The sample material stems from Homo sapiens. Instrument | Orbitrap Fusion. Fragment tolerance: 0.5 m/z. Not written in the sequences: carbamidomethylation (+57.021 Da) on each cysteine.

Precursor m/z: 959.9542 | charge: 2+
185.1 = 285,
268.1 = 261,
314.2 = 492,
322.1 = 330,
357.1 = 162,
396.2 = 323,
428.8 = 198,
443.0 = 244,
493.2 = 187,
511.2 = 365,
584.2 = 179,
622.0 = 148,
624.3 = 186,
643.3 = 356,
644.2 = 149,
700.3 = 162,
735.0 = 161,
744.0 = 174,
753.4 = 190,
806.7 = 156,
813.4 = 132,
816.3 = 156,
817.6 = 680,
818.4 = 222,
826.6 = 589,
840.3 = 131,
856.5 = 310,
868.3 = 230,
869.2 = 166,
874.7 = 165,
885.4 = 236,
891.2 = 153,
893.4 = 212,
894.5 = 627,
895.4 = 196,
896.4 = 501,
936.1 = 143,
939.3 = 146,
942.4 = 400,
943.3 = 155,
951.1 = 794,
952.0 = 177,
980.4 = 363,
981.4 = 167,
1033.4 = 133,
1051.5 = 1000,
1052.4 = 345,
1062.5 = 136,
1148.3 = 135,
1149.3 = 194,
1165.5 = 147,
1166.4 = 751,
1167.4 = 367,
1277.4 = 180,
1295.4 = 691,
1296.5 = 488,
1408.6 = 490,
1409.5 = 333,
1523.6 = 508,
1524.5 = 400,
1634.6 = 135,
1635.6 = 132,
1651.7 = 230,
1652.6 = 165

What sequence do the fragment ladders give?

A precursor at m/z 959.9542 with charge 2+ means a neutral mass of 1917.894 Da.

y ions read from the C-terminal end; the starting point is water plus a proton (19.018):
y 185.1: +166.1 = a gap that this step does not resolve
y 314.2: +129.1 = E
y 443.0: +128.8 = E
y 643.3: +200.3 = a gap, perhaps A + E, or L/I + S, or T + V
y 893.4: +250.1 = a gap, perhaps H + L/I, or S + Y
y 980.4: +87.0 = S
y 1051.5: +71.1 = A
y 1166.4: +114.9 = D
y 1295.4: +129.0 = E
y 1408.6: +113.2 = L/I
y 1523.6: +115.0 = D
y 1651.7: +128.1 = K/Q
Delta mass, final y ion to intact peptide (MH+): 267.2 = a gap that this step does not resolve

b series, read from the N-terminus, beginning at a proton (1.007):
b 268.1: +267.1 = a gap that this step does not resolve
b 396.2: +128.1 = K/Q
b 511.2: +115.0 = D
b 624.3: +113.1 = L/I
b 753.4: +129.1 = E
b 868.3: +114.9 = D
b 939.3: +71.0 = A

Combined: [267.1](K/Q)DLEDAS[250.1][200.3]EE[166.1]. These steps give only the mass of each gap. Any L could be I.

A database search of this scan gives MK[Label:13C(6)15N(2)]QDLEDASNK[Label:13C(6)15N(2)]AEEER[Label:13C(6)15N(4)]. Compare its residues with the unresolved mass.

267.1 = MK[Label:13C(6)15N(2)] (calculated 267.150)
250.1 = NK[Label:13C(6)15N(2)] (calculated 250.152)
200.3 = AE (calculated 200.080)
166.1 = R[Label:13C(6)15N(4)] (calculated 166.109)
The peptide's calculated mass is 1917.895 Da.

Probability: 0.99
Peak identities:
m/z 1051.5: y9
m/z 951.1: parent-H2O++
m/z 1166.4: y10
m/z 1295.4: y11
m/z 894.5: y15++
m/z 826.6: y14++
m/z 1523.6: y13
m/z 314.2: y2
m/z 1408.6: y12
m/z 1296.5: y11 isotope
m/z 1524.5: y13 isotope
m/z 1167.4: y10 isotope
m/z 511.2: b4
m/z 980.4: y8
m/z 643.3: y5
m/z 1052.4: y9 isotope
m/z 1409.5: y12 isotope
m/z 396.2: b3
m/z 185.1: y1
m/z 268.1: b2
m/z 443.0: y3
m/z 885.4: y15-H2O++
m/z 1651.7: y14
m/z 868.3: b7
m/z 893.4: y7
m/z 753.4: b6
m/z 493.2: b4-H2O
m/z 624.3: b5
m/z 584.2: y10++
m/z 981.4: y8 isotope
m/z 1652.6: y14 isotope
m/z 644.2: y5 isotope
m/z 939.3: b8
m/z 1634.6: y14-NH3
m/z 1033.4: y9-H2O
m/z 1635.6: y14-NH3 isotope
m/z 840.3: a7